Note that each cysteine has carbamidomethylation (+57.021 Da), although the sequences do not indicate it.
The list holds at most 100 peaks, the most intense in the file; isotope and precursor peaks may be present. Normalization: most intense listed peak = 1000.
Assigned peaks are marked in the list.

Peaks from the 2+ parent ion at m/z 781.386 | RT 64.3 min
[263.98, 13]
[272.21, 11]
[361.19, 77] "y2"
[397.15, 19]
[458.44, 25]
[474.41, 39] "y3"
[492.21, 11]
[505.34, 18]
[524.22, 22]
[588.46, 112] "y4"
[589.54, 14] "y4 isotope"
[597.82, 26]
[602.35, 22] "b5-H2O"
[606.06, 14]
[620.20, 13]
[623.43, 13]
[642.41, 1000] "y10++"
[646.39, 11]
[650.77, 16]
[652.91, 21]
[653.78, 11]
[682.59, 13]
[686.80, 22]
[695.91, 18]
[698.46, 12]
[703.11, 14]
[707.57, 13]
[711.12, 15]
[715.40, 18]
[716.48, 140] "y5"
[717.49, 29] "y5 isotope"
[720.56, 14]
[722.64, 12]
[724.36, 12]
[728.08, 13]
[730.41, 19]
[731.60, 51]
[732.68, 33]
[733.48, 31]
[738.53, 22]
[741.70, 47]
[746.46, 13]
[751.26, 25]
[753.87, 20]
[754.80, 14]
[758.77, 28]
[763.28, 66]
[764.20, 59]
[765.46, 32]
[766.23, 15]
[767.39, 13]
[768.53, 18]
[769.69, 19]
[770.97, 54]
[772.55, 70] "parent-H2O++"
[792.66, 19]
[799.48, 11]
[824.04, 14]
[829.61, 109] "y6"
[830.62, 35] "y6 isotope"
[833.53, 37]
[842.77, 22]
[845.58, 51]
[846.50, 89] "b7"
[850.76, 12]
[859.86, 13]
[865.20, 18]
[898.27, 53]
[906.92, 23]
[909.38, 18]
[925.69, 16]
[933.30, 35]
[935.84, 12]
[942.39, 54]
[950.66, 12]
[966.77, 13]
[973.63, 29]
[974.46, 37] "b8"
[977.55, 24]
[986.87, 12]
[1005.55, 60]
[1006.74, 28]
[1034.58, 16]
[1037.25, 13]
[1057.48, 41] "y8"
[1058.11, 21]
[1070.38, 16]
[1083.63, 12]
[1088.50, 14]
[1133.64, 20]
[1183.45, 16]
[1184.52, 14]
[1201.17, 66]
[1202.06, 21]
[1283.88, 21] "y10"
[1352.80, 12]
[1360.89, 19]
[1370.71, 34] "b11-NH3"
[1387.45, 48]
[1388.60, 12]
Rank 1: YDPEDLLQNLWR
Confidence: very high
Other candidates: none
Mods: none; Formula: C71H104N18O22; Monoisotopic mass: 1560.7573 Da; Backbone bonds with an ion: 7 of 11; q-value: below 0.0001; Species: Verticillium longisporum; Precursor neutral mass: 1560.757 Da; Order not fixed by the main ion series: Y1-D2, P3-E4, D5-L6, W11-R12

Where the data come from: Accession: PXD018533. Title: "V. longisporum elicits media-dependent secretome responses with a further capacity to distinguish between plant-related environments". The sample was taken from Verticillium longisporum. Conditions of this sample: strain: Vl43; material: culture supernatant (exoproteome); medium: simulated xylem medium; time: 4 days in test medium after 4 days pre-culture. Protein cleavage by trypsin. Fragmentation by CID; spectra measured on LTQ Orbitrap Velos. The fragment scans are low resolution (about ±0.5 m/z).